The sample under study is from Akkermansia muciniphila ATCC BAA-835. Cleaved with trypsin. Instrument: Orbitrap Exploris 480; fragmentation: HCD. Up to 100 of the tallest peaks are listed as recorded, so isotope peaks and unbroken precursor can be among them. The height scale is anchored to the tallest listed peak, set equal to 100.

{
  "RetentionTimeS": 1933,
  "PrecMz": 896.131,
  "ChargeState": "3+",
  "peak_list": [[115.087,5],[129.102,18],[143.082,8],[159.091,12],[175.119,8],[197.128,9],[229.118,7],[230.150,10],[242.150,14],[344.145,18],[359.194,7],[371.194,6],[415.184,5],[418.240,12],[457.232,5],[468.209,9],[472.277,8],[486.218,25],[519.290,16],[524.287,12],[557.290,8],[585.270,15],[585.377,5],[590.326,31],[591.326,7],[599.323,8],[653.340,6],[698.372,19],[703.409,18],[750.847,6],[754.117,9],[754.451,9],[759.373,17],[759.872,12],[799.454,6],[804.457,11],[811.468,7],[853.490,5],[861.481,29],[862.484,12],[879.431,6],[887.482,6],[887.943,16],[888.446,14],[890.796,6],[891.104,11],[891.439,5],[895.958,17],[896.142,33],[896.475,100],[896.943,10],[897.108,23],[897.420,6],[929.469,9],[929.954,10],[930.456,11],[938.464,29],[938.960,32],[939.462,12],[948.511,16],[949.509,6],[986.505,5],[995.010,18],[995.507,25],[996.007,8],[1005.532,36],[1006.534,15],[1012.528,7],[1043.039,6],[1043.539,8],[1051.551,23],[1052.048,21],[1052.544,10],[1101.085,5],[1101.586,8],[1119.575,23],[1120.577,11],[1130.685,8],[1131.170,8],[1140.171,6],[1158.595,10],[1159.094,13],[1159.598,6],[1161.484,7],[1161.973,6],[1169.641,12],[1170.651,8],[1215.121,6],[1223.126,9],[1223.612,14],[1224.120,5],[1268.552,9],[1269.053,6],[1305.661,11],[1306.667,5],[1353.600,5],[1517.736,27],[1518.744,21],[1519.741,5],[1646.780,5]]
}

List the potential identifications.
AAVEDVLITKEPDWNGSGTLATGSVR (secure, 99%)

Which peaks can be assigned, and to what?
- y11+, 1005.532
- y18++ isotope, 938.960
- y6+, 590.326
- y18++, 938.464
- y9+, 861.481
- y15+, 1517.736
- y19++ isotope, 995.507
- b5+, 486.218
- y20++, 1051.551
- y12+, 1119.575
- y15+ isotope, 1518.744
- y20++ isotope, 1052.048
- b7+, 698.372
- internal-VED, 344.145
- y19++, 995.010
- y7+, 703.409
- y15++, 759.373
- y17++, 887.943
- y10+, 948.511
- y5+, 519.290
- y11+ isotope, 1006.534
- b3+, 242.150
- y17++ isotope, 888.446
- y22++ isotope, 1159.094
- y18++ 2nd isotope, 939.462
- imm(W), 159.091
- b11+, 1169.641
- y9+ isotope, 862.484
- y15++ isotope, 759.872
- y4+, 418.240
- y8+, 804.457
- y13+, 1305.661
- y12+ isotope, 1120.577
- y18-NH3++ isotope, 930.456
- y18-NH3++, 929.954
- internal-TK, 230.150
- y20++ 2nd isotope, 1052.544
- y22++, 1158.595
- b5-H2O+, 468.209
- y18-H2O++, 929.469
- y23++, 1223.126
- b2+, 143.082
- y1+, 175.119
- y19++ 2nd isotope, 996.007
- b11+ isotope, 1170.651
- internal-ITKE, 472.277
- y21++ isotope, 1101.586
- internal-VE, 229.118
- y6+ isotope, 591.326
- internal-TKE, 359.194
- b4+, 371.194
- y10+ isotope, 949.509
- y22++ 2nd isotope, 1159.598
- y17-NH3++, 879.431
- y16+, 1646.780
- internal-EDVL, 457.232
- internal-AVED, 415.184
- a2+, 115.087
- y21++, 1101.085
- y13+ isotope, 1306.667
- y15+ 2nd isotope, 1519.741

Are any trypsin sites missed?
The number of missed sites is 1: after K10.